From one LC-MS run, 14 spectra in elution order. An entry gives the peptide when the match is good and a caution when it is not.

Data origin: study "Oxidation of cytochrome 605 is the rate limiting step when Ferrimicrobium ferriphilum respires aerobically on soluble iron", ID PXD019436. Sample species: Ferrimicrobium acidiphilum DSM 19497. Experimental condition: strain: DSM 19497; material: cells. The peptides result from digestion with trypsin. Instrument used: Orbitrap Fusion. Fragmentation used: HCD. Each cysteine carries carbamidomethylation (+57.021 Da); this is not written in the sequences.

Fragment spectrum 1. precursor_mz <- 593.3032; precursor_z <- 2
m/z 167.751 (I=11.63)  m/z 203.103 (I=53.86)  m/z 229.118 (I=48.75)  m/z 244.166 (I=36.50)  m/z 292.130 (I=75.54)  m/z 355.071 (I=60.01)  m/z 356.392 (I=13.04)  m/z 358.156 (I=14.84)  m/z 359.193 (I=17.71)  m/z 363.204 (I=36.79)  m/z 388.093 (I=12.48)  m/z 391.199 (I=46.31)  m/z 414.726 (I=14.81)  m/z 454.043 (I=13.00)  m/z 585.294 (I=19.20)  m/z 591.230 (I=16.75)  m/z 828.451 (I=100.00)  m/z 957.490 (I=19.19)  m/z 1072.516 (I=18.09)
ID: LDEPTTGLDPK
Confidence: 99%
Calculated mass: 1184.5925 Da
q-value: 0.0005
Residues the ladder does not order: P4-L8, P10-K11
Annotation:
mz,ion
203.103,internal TT
229.118,b2
244.166,y2
359.193,y3
414.726,y8^2+
828.451,y8
957.490,y9
1072.516,y10

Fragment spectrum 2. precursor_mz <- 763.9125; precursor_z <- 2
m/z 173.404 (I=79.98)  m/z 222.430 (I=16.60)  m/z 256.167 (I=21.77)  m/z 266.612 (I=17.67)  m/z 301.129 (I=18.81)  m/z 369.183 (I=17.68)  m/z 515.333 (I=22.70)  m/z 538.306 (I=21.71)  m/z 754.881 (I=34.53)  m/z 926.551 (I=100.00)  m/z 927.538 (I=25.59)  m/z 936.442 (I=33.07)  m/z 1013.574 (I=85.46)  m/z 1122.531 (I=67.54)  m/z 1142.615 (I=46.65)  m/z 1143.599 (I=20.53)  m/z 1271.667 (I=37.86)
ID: AAIEESPSQVALVGR
Confidence: 90%
Calculated mass: 1525.8100 Da
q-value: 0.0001
Residues the ladder does not order: A1-I3, P7-V10, A11-R15
Annotation:
mz,ion
256.167,b3
515.333,y5
926.551,y9
1013.574,y10
1142.615,y11
1271.667,y12

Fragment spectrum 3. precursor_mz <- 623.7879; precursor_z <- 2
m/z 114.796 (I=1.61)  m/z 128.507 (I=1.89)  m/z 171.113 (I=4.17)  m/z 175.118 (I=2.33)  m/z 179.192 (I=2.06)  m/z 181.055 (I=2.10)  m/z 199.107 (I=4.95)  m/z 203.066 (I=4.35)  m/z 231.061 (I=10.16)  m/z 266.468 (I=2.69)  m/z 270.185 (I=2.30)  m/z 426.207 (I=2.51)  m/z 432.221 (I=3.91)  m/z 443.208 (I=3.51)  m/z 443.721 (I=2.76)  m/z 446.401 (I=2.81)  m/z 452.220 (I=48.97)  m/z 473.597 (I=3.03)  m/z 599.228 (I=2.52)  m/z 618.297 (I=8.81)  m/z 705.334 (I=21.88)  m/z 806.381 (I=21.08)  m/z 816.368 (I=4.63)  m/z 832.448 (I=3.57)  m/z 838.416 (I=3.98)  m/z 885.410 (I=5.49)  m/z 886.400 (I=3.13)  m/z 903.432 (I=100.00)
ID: DDLPTSWQQ[+0.9840]R
Confidence: 50%
Close rivals: DDLPTSWQ[+0.9840]QR (45%)
The doubt is over which residue is modified.
Annotation, taking the likeliest candidate:
mz,ion
171.113,internal PT-CO
175.118,y1
199.107,internal PT
203.066,a2
231.061,b2
432.221,y3
452.220,y7^2+
618.297,y4
705.334,y5
806.381,y6
886.400,y7-NH3
903.432,y7

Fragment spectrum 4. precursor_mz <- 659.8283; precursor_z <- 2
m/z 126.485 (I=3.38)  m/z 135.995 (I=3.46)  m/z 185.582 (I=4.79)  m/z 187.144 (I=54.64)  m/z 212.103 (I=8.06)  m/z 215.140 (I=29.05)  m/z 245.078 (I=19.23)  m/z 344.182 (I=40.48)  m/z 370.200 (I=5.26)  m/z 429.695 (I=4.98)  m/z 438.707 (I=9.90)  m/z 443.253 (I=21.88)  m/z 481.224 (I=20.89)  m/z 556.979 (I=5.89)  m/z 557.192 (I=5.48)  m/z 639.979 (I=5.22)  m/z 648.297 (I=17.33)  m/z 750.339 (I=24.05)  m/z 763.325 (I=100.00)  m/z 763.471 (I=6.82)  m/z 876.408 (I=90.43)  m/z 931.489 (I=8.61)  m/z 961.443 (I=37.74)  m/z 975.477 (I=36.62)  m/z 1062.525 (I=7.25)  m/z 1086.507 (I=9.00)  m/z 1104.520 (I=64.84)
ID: TIEVLN[+0.9840]TDAEGR
Confidence: 90%
Calculated mass: 1317.6412 Da
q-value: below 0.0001
Residues the ladder does not order: T1-I2, T7-R12
Annotation:
mz,ion
187.144,a2
215.140,b2
344.182,b3
438.707,y8^2+
443.253,b4
648.297,y6
763.325,y7
876.408,y8
975.477,y9
1086.507,y10-H2O
1104.520,y10

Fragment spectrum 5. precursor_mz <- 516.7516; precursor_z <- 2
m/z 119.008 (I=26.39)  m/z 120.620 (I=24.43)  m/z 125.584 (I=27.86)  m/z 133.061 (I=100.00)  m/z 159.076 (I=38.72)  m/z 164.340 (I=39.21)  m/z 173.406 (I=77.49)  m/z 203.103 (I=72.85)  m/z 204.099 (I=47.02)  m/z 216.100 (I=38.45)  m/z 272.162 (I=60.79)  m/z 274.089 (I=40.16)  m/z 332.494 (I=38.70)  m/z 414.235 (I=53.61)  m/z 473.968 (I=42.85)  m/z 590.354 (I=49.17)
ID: SALAAAESQAN
Confidence: 99%
Calculated mass: 1031.4884 Da
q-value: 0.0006
Residues the ladder does not order: S1-A2, A6-Q9
Annotation:
mz,ion
133.061,y1
159.076,b2
204.099,y2
272.162,b3
414.235,b5

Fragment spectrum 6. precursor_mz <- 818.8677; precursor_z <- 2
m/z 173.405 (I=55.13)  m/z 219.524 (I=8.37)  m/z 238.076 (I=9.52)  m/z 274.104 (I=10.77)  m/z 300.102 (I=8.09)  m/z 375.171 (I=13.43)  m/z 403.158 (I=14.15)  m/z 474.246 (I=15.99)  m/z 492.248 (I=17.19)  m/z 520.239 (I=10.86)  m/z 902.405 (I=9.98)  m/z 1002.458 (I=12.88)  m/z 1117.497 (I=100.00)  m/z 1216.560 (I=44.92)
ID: N[+0.9840]GTFVN[+0.9840]GDQIDAPMR
Confidence: 85%
Calculated mass: 1635.7199 Da
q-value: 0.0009
Residues the ladder does not order: N1-T3, G7-D11, A12-R15
Annotation:
mz,ion
274.104,b3
403.158,b4-H2O
474.246,y4
492.248,a5
520.239,b5
1002.458,y9
1117.497,y10
1216.560,y11

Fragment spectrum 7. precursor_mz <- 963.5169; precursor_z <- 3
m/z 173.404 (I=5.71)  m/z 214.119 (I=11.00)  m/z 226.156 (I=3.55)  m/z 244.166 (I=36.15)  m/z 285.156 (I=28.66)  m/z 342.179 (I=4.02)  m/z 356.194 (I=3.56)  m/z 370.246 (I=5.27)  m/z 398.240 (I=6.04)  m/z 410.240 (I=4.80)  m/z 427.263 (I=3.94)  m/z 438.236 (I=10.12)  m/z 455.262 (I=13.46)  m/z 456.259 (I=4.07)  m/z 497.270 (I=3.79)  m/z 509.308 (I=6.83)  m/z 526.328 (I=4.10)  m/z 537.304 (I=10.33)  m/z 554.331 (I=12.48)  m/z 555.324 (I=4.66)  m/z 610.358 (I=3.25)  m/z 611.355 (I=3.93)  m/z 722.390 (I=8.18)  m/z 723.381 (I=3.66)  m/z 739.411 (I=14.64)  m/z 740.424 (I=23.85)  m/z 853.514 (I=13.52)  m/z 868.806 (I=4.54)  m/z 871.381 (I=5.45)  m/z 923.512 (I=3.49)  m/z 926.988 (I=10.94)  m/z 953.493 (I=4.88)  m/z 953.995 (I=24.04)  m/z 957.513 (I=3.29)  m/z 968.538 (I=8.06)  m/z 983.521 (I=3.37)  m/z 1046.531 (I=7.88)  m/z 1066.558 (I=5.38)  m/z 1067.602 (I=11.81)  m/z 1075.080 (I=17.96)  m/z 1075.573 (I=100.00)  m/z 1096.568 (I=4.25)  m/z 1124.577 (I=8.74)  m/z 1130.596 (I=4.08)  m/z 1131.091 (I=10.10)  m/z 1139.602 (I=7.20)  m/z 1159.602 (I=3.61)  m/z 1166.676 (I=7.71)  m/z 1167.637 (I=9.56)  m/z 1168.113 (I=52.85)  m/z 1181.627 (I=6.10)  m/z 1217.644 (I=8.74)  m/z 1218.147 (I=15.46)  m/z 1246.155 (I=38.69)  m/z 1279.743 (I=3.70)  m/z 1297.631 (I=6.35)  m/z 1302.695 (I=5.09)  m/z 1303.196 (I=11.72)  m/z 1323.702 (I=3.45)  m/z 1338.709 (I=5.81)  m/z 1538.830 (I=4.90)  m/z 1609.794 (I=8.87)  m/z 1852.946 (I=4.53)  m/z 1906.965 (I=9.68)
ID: VNALGVGQPSIGQ[+0.9840]QGSDIVVDLPGVKDPK
Confidence: 50%
Close rivals: VNALGVGQPSIGQQ[+0.9840]GSDIVVDLPGVKDPK (45%)
The doubt is over which residue is modified.
Annotation, taking the likeliest candidate:
mz,ion
214.119,b2
226.156,y2-H2O
244.166,y2
285.156,b3
342.179,internal GVGQ
356.194,internal NALG
370.246,a4
398.240,b4
427.263,y8^2+
438.236,b5-NH3
455.262,b5
497.270,internal PGVKD
537.304,b6-NH3
554.331,b6
611.355,b7
722.390,b8-NH3
739.411,b8
740.424,y7
853.514,y8
868.806,y26^3+
926.988,y18^2+
957.513,prec-H2O^3+
968.538,y9
983.521,y19^2+
1066.558,y21-H2O^2+
1067.602,y10
1075.573,y21^2+
1130.596,y22-H2O^2+
1131.091,y22-NH3^2+
1139.602,y22^2+
1159.602,y23-NH3^2+
1166.676,y11
1168.113,y23^2+
1217.644,y24^2+
1218.147,y24^2+ iso1
1246.155,y25^2+
1302.695,y26^2+
1303.196,y26^2+ iso1
1538.830,y15
1609.794,b17
1852.946,y18

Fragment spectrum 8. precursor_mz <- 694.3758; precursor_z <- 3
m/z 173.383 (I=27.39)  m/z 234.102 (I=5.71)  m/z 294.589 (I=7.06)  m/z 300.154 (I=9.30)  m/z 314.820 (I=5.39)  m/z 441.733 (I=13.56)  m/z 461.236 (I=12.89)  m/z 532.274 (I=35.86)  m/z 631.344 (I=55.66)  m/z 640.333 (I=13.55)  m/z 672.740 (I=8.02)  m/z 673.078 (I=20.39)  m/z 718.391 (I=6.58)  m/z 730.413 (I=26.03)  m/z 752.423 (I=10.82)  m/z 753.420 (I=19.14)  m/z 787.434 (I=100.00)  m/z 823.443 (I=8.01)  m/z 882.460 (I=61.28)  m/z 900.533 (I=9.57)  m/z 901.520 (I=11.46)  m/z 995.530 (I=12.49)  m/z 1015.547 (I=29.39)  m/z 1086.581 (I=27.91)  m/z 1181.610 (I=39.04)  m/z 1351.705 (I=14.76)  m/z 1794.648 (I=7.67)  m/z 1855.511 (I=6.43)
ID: DKDAPILQ[+0.9840]IADLGVVADAQK
Confidence: 99%
Calculated mass: 2080.1052 Da
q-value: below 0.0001
Residues the ladder does not order: D1-I6, D17-K20
Annotation:
mz,ion
441.733,b8^2+
461.236,y4
532.274,y5
631.344,y6
640.333,b6
730.413,y7
753.420,b7
787.434,y8
882.460,b8
1015.547,y10
1086.581,y11
1181.610,b11
1351.705,b13

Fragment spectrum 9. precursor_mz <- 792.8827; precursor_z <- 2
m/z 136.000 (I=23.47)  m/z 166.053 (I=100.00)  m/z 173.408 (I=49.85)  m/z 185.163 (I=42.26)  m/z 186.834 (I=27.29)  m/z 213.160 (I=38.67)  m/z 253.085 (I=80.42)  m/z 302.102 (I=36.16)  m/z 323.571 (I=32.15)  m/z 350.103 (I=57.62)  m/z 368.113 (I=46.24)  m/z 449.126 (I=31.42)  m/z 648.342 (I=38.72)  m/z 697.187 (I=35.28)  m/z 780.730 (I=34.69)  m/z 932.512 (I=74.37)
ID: VISLQTYANNIDSM[+15.9949]
Confidence: 85%
Calculated mass: 1583.7501 Da
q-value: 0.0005
Residues the ladder does not order: V1-I2, S3-I11
Annotation:
mz,ion
166.053,y1
185.163,a2
213.160,b2
253.085,y2
350.103,y3-H2O
368.113,y3

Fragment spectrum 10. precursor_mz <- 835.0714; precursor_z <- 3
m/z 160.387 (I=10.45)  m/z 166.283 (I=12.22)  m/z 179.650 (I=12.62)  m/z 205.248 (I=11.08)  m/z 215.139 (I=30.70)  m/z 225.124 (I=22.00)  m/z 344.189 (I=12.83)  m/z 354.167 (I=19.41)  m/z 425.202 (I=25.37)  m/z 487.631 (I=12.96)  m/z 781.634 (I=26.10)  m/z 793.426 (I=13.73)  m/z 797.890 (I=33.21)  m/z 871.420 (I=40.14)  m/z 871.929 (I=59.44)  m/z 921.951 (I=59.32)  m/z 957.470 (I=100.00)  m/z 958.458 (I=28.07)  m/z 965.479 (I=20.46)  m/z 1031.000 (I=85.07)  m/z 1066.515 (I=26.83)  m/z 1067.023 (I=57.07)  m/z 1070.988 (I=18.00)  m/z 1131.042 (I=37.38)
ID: ELEAFATFGSELDKYAQAQ[+0.9840]LDR
Confidence: 40%
Close rivals: ELEAFATFGSELDKYAQ[+0.9840]AQLDR (40%)
The doubt is over which residue is modified.
Annotation, taking the likeliest candidate:
mz,ion
215.139,a2
225.124,b2-H2O
354.167,b3-H2O
425.202,b4-H2O
797.890,y14^2+
871.420,y15^2+
871.929,y15^2+ iso1
921.951,y16^2+
957.470,y17^2+
965.479,y8
1031.000,y18^2+
1066.515,y19^2+
1067.023,y19^2+ iso1
1131.042,y20^2+

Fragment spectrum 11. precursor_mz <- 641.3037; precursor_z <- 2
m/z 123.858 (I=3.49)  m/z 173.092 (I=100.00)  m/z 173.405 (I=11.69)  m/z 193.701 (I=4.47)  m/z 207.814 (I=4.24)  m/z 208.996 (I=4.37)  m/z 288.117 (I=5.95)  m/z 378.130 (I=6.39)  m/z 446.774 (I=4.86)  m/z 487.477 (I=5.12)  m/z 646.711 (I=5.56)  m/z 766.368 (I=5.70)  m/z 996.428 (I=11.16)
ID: TEGLFAFDDIPG
Confidence: 85%
Calculated mass: 1280.5925 Da
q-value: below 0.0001
Residues the ladder does not order: T1-G3, L4-F7, P11-G12
Annotation:
mz,ion
173.092,y2
288.117,b3
378.130,internal FDD
766.368,b7
996.428,b9

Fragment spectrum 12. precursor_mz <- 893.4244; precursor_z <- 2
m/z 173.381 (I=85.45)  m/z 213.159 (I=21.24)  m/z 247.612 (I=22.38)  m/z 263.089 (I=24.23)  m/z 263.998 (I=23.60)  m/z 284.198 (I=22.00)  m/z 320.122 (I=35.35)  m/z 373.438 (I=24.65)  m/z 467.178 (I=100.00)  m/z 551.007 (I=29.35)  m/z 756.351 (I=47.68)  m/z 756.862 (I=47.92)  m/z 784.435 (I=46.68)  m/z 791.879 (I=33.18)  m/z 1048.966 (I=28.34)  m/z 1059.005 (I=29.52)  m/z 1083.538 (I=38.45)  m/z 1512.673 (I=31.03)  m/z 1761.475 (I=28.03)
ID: VIAVEESYLESVFGDE
Confidence: 90%
Calculated mass: 1784.8356 Da
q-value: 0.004
Residues the ladder does not order: V1-I2, V4-V12, F13-G14, D15-E16
Annotation:
mz,ion
213.159,b2
263.089,y2
284.198,b3
320.122,internal FGD
467.178,y4

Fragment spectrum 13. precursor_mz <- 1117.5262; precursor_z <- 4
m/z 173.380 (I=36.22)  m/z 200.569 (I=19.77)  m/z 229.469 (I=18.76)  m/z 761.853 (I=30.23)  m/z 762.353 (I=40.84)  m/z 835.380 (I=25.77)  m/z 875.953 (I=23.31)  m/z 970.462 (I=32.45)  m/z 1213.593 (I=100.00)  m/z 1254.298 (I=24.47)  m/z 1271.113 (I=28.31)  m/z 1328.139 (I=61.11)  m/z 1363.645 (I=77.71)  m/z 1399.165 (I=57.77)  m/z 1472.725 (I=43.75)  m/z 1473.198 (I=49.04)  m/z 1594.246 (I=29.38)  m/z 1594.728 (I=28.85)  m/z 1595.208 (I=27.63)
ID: LHEPVEGVESTTGDAFAANDPYLLAWVHNAMVESVCFAYR selected as M+1
Confidence: 60%
Annotation:
mz,ion
761.853,b15^2+
762.353,b15^2+ iso1
835.380,b16^2+
970.462,y16^2+
1213.593,y20^2+
1271.113,y21^2+
1328.139,y22^2+
1363.645,y23^2+
1399.165,y24^2+
1472.725,y25^2+
1594.246,y28^2+
1594.728,b30-NH3^2+

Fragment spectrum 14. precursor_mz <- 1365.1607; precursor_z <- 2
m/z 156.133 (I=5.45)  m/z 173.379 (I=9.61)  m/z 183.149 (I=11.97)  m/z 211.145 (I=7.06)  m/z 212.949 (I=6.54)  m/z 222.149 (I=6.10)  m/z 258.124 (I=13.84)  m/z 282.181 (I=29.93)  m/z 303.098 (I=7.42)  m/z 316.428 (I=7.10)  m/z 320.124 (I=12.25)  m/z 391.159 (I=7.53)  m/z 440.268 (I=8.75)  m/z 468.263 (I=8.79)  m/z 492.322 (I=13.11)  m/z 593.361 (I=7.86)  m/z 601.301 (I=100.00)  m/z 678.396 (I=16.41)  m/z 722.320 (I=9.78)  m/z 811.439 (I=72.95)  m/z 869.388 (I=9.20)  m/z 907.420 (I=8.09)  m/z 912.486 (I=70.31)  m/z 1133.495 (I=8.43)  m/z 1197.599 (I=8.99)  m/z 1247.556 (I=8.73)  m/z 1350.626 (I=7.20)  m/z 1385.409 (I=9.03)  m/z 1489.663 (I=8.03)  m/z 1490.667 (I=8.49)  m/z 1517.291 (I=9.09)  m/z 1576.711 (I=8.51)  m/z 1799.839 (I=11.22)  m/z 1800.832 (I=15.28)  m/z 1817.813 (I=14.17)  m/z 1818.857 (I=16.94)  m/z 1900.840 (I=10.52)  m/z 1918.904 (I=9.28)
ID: SYSPTWFTYNELSQITPLPIAWD
Confidence: 99%
Calculated mass: 2728.3061 Da
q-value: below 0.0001
Residues the ladder does not order: S1-W6, T8-Y9, E11-L12, Q14-I15, P17-L18, P19-I20, W22-D23
Annotation:
mz,ion
183.149,internal PL-CO
211.145,internal PL
258.124,internal AW
282.181,internal PIA
320.124,y2
391.159,y3
468.263,internal PIAW
492.322,internal PLPIA
601.301,y5
678.396,internal PLPIAW
722.320,b6
811.439,y7
869.388,b7
912.486,y8
1133.495,b9
1247.556,b10
1489.663,b12
1490.667,b12 iso1
1576.711,b13
1799.839,b15-H2O
1800.832,b15-NH3
1817.813,b15
1900.840,b16-H2O
1918.904,b16